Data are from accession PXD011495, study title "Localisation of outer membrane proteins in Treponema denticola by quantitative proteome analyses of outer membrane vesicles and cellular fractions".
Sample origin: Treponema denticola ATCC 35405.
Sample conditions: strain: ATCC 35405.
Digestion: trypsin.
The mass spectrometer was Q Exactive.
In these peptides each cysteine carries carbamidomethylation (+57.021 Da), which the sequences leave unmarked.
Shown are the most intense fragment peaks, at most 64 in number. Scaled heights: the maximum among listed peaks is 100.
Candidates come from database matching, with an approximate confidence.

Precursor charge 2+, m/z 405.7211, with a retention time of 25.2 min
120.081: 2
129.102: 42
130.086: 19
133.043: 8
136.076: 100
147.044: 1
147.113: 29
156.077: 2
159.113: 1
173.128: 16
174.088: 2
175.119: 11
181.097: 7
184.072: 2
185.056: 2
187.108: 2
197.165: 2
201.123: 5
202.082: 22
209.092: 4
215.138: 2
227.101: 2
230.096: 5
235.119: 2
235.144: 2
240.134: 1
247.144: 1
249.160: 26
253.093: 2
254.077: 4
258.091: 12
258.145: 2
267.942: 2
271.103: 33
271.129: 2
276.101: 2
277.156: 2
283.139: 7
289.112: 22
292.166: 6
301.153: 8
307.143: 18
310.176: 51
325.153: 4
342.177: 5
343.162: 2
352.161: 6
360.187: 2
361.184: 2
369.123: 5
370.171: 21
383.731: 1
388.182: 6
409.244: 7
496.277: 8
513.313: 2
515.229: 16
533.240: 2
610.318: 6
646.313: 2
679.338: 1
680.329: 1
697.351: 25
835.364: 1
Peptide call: ISNSVYK (confidence 99%)
Share of listed intensity explained: 68%
Protein: Uncharacterized protein (TDE_0034, Q73RQ1)
Location: 190-196
Precursor neutral mass: 809.428 Da
Order not fixed by the main ion series: none
What each peak is: y1-18 (129.102), y1-17 (130.086), immonium Y (136.076), y1 (147.113), SV-28 internal (159.113), a2 (173.128), SN-28 internal (174.088), SN-18 internal (184.072), SV internal (187.108), b2 (201.123), SN internal (202.082), SNS-18 internal (271.103), NSV-18 internal (283.139), SNS internal (289.112), y2-18 (292.166), NSV internal (301.153), y2 (310.176), SNSV internal (388.182), y3 (409.244), y4 (496.277), y5 (610.318), b6-18 (646.313), y6-18 (679.338), y6-17 (680.329), y6 (697.351)